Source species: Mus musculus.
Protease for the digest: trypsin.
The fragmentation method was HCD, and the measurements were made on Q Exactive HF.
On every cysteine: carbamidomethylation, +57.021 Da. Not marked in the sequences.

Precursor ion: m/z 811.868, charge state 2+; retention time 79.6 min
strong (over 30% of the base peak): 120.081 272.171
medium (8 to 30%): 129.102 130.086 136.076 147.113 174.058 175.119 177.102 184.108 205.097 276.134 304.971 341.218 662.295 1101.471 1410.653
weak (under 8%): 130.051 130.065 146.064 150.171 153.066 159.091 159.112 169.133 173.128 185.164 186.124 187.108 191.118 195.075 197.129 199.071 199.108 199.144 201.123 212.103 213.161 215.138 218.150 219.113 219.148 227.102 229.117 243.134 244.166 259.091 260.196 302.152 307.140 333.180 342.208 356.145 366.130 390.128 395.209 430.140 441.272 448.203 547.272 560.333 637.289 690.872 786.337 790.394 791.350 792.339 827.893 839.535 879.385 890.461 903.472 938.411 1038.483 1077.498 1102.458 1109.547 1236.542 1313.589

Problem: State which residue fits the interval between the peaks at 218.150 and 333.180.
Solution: The interval measures 115.030 and matches aspartate (D), residue mass 115.027.

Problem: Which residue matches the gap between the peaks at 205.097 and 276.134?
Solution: The spacing comes out at 71.037. That corresponds to alanine (A), residue mass 71.037.

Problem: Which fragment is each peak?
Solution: 147.113 y1 +K, 218.150 y2 +A, 333.180 y3 +D, 448.203 y4 +D, 547.272 y5 +V, 662.295 y6 +N[Deamidated], 938.411 y8 +FE, 1101.471 y9 +Y, 205.097 b2 +GF, 276.134 b3 +A, 129.102 y1-H2O, 130.086 y1-NH3, 201.123 y2-NH3, 177.102 a2, 120.081 imm(F), 136.076 imm(Y)

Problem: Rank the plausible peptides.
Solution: GFAFVYFEN[Deamidated]VDDAK [firm, 99%]

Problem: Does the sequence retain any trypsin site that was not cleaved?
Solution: No missed sites.

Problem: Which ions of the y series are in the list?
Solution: y1, y2, y3, y4, y5, y6, y8 and y9.